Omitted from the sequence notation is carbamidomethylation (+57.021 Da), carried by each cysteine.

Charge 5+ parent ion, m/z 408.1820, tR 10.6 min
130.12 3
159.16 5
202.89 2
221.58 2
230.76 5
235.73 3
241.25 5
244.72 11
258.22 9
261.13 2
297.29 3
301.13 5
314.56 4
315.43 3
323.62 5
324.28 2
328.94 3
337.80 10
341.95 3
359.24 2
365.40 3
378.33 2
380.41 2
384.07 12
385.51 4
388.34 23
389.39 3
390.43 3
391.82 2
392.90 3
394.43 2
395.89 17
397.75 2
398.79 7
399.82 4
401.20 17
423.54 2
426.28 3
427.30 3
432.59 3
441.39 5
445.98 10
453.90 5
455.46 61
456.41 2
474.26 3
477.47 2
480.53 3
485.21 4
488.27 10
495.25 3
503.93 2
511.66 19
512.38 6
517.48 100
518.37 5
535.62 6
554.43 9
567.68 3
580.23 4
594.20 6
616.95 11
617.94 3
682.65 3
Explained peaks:
159.16,imm W
244.72,b4 2+
258.22,b2
301.13,y3
337.80,b5 2+
359.24,b3
455.46,y12 3+
488.27,b4
517.48,y13 3+
616.95,y11 2+
Rank 1: TRTEWMYYHGHGGCPGK
Chance of being right: 0.99
Modified residues: only the fixed ones
Error: -2.2 ppm
Explained intensity: 46%
Bond coverage: 6 of 16
From protein: Uncharacterized protein (Tb11.02.2250, Q385V2)
Order taken from the database: T1-R2, Y7-C14, P15-K17

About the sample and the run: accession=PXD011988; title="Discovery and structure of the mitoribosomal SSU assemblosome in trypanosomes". The sample was sourced from Trypanosoma brucei brucei TREU927. The sample: strain: TREU927; material: affinity-purified mitoribosomal small subunit assembly intermediate. Proteolytic enzyme: trypsin. Recorded on LTQ Orbitrap Elite. The fragment scans are low resolution (about ±0.5 m/z).